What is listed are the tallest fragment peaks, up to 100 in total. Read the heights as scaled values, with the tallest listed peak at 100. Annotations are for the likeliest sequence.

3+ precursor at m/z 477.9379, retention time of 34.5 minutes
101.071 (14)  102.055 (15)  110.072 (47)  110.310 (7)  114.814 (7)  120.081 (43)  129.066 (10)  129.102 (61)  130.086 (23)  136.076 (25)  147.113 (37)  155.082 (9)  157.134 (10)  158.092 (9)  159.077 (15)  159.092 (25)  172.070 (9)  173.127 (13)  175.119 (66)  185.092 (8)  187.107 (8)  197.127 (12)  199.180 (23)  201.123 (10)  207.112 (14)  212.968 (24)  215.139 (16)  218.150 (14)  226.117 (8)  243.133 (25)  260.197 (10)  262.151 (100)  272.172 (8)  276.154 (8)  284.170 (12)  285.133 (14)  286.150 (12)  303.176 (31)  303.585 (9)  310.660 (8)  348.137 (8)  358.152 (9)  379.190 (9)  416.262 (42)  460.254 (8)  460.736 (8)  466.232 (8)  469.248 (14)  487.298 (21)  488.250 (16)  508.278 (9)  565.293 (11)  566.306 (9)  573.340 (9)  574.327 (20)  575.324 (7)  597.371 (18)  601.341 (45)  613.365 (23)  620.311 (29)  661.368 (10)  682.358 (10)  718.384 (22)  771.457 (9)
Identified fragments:
* 175.119 = y1 +R
* 303.176 = y2 +Q
* 416.262 = y3 +L
* 487.298 = y4 +A
* 574.327 = y5 +S
* 661.368 = y6 +S
* 718.384 = y7 +G
* 488.250 = b4
* 601.341 = b5 +I
* 771.457 = b7 +LG
* 158.092 = y1-NH3
* 286.150 = y2-NH3
* 573.340 = a5
* 101.071 = imm(Q)
Candidate sequences:
1) KP[+15.9949]M[+15.9949]VILGSSALQR | 0.75
2) another sequence or form | 0.25
Observed mass: 1430.792 Da

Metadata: The material is from Bos taurus. Recorded for this sample: strain: German Holstein; material: kidney cortex and medulla; medium: total mixed ration, 15% crude protein. Enzymatic digestion was performed using trypsin. Spectrometer: Q Exactive HF.